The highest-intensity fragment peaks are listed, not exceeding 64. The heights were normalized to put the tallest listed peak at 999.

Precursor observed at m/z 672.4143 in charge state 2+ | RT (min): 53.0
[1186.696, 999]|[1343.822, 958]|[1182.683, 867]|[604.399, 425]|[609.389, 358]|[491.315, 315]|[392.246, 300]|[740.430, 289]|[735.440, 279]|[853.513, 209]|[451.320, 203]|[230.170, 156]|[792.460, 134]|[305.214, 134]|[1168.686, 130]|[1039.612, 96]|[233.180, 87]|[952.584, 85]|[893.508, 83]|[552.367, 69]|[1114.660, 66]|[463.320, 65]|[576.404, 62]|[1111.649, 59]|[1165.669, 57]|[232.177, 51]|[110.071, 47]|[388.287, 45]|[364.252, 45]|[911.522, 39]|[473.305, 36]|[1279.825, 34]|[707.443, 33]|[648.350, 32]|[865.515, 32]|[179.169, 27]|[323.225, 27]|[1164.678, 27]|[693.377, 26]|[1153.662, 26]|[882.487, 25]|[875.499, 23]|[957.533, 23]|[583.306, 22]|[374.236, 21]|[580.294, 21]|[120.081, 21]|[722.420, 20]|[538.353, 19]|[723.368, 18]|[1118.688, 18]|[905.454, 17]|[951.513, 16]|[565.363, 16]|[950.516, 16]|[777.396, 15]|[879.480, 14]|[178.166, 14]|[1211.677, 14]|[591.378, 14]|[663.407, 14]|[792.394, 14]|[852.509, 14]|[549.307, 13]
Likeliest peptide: (+304.21)-SVLMGTK(+304.21)
Assignment confidence: near certain
Modifications: a TMTpro tag on the N-terminus and a TMTpro tag on K7
Elemental formula: C47[13C]14H108N10[15N]4O16S
Bond coverage: 6 of 6
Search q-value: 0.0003
What each peak is: y1 +K(+304.21) = 451.320, y2 +T = 552.367, y3 +G = 609.389, y4 +M = 740.430, y5 +L = 853.513, y6 +V = 952.584, b1 +(+304.21)-S = 392.246, b2 +V = 491.315, b3 +L = 604.399, b4 +M = 735.440, b5 +G = 792.460, b6 +T = 893.508, y3-H2O = 591.378, y4-H2O = 722.420, b2-H2O = 473.305, b6-H2O = 875.499, a1 = 364.252, a2 = 463.320, a3 = 576.404, a4 = 707.443, a6 = 865.515, p-H2O^2 = 663.407, p = 1343.822, whole tag = 305.214
Looks chimeric with: (+304.21)-EVDEQM(+15.99)LSVQSK(+304.21), charge 3, m/z 673.03; its peaks: y2 = 538.353, b3 = 648.350, b4 = 777.396, y5 = 852.509, b5 = 905.454

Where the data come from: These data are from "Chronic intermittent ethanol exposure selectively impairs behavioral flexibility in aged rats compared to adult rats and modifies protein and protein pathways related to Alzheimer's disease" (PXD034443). Species: Rattus norvegicus. Experimental condition: material: hippocampus; time: aged (70 weeks old at start); tmt mix: ethanol gavage and water gavage rats; fraction: 18. Digestion enzyme: trypsin. Acquisition instrument: Q Exactive HF.